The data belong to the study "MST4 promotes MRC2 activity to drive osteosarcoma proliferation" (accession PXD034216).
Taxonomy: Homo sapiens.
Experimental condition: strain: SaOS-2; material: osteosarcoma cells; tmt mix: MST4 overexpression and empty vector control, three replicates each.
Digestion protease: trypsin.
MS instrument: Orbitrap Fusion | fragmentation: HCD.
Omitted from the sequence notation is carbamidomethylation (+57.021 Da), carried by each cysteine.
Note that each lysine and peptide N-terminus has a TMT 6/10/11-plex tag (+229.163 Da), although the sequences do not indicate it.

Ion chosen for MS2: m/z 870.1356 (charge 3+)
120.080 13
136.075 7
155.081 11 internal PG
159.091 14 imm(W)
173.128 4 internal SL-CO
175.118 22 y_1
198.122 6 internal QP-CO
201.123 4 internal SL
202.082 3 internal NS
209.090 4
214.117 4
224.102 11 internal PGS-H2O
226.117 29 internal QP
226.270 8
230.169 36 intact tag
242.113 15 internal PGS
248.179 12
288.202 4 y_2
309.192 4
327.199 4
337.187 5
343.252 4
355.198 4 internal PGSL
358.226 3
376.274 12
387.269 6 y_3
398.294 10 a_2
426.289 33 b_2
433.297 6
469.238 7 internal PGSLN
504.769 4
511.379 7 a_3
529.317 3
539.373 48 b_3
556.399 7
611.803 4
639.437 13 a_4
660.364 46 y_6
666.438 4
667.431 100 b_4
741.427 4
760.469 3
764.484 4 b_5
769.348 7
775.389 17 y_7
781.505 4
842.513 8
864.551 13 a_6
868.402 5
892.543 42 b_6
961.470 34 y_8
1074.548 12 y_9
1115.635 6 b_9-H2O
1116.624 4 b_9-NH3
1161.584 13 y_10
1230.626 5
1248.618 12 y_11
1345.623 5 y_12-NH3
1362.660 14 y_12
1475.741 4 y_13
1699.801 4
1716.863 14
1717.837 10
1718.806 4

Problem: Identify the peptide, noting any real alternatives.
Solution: PVLQPQPGSLNSSIWDGSEVLR (99%)

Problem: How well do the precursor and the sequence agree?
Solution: Taking 870.1359 as the calculated m/z, the error equals -0.4 ppm.

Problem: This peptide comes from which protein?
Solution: Protein PAT1 homolog 1 (PATL1, Q86TB9), residues 112 to 133.

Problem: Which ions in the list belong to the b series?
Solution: b2, b3, b4, b5 and b6.